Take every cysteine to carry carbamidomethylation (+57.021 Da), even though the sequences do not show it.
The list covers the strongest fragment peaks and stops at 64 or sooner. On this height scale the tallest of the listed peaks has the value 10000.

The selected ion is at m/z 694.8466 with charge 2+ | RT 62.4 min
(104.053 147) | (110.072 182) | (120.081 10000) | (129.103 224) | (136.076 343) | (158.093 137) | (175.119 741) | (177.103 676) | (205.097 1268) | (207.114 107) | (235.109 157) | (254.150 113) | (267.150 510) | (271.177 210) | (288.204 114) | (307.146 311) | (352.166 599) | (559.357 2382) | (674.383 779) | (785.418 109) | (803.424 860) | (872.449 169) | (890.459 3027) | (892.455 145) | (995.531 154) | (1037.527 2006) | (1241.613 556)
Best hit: FGFFSEDGTILR 99%
Modified residues: none | Elemental formula: C65H93N15O19 | Calculated mass: 1387.6772 Da | Protein match: Uncharacterized protein (TPE_2219, S6A1I2) | Location: 76-87 | Neutral mass: 1387.679 Da
Fragment matches: immonium F = 120.081, y8 = 890.459, y5 = 559.357, y9 = 1037.527, b2 = 205.097, y7 = 803.424, y6 = 674.383, y1 = 175.119, a2 = 177.103, b3 = 352.166, y11 = 1241.613, y2-NH3 = 271.177, y8-H2O = 872.449, FS internal = 235.109, y1-NH3 = 158.093, y2 = 288.204, y7-H2O = 785.418, FS-CO internal = 207.114

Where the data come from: The sample: organism: Treponema pedis; material: cell pellet. The peptides come from proteins digested with trypsin. Spectrometer: Q Exactive.